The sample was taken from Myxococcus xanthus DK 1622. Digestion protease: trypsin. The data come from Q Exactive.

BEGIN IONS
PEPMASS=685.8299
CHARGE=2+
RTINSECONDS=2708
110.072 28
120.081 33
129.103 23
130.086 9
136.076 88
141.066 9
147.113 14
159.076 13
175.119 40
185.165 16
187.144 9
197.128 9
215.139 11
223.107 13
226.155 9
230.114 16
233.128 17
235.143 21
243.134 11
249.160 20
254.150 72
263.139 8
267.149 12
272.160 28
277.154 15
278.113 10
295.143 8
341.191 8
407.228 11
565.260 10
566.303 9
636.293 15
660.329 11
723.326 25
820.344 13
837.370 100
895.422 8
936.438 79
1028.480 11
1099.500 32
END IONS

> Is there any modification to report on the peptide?
Yep: carbamidomethylation on C9.

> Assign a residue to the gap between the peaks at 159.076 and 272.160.
The difference is 113.084, which corresponds to leucine or isoleucine (L/I), residue mass 113.084.

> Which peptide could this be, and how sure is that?
1. GTLYVNSAC[Carbamidomethyl]MVR, almost certain

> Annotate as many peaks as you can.
y_1 = 175.119; y_4 = 565.260; y_5 = 636.293; y_6 = 723.326; y_7 = 837.370; y_8 = 936.438; y_9 = 1099.500; b_2 = 159.076; b_3 = 272.160; y_7-NH3 = 820.344; b_2-H2O = 141.066; b_3-H2O = 254.150; internal-TL-CO = 187.144; internal-TL-H2O = 197.128; internal-TL = 215.139; internal-YV-CO = 235.143; internal-LY-CO = 249.160; internal-YV = 263.139; internal-LY = 277.154; imm Y = 136.076

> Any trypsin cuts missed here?
Zero missed sites.

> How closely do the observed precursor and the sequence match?
The mass error is -2.2 ppm, as the calculated m/z is 685.8314.

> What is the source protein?
Glycosyl transferase, group 2 family protein (MXAN_2359, Q1D9U4), residues 172 to 183.

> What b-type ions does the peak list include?
b2 and b3.